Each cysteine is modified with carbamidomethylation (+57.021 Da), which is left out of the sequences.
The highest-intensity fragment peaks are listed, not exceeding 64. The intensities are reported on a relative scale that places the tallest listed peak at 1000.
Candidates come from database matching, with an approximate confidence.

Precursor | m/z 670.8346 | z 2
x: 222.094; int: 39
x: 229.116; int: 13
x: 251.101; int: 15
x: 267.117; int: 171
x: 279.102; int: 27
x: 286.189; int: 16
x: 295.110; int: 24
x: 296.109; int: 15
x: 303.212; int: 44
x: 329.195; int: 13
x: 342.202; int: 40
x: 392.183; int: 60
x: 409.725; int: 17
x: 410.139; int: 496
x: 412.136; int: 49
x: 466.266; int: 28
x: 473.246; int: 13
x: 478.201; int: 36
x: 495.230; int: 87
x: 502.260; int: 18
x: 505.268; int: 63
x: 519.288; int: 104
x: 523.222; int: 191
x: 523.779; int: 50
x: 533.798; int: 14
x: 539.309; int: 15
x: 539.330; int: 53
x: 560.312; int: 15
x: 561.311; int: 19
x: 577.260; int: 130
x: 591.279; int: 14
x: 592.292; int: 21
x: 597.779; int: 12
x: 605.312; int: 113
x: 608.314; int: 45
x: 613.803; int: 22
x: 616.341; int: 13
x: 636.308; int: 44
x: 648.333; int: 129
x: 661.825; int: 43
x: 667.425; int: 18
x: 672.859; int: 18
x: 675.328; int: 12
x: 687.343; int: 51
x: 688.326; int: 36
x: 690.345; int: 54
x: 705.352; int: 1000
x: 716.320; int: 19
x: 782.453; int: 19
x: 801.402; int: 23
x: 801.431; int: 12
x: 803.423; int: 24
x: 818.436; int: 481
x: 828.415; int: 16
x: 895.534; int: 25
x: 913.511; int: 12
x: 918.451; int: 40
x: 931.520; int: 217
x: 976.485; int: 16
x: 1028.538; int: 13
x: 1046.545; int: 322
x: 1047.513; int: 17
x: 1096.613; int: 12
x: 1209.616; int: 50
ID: MYDLIGETDRK (0.70); alternatively MYDLLGETDRK (0.30)
These differ only by I and L, which have the same mass.
Observed mass: 1339.655 Da
Fragment ions (first sequence):
m/z 705.352: y6+
m/z 410.139: b3+
m/z 818.436: y7+
m/z 1046.545: y9+
m/z 931.520: y8+
m/z 523.222: b4+
m/z 267.117: a2+
m/z 648.333: y5+
m/z 605.312: y10++
m/z 519.288: y4+
m/z 495.230: a4+
m/z 505.268: int YDLI
m/z 392.183: int YDL
m/z 687.343: y6-H2O+
m/z 1209.616: y10+
m/z 523.779: y9++
m/z 608.314: a5+
m/z 636.308: b5+
m/z 303.212: y2+
m/z 661.825: prec-H2O++
m/z 342.202: int DLI
m/z 688.326: y6-NH3+
m/z 466.266: y8++
m/z 295.110: b2+
m/z 801.402: y7-NH3+
m/z 502.260: y4-NH3+
m/z 409.725: y7++
m/z 286.189: y2-NH3+
m/z 1028.538: y9-H2O+
m/z 597.779: b10++
m/z 675.328: b6-H2O+
m/z 913.511: y8-H2O+

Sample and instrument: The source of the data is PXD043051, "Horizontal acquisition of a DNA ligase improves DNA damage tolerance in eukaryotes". This one is from Adineta vaga. The sample: material: whole animal soluble protein extract. Protease for the digest: trypsin. These spectra were measured on timsTOF Pro.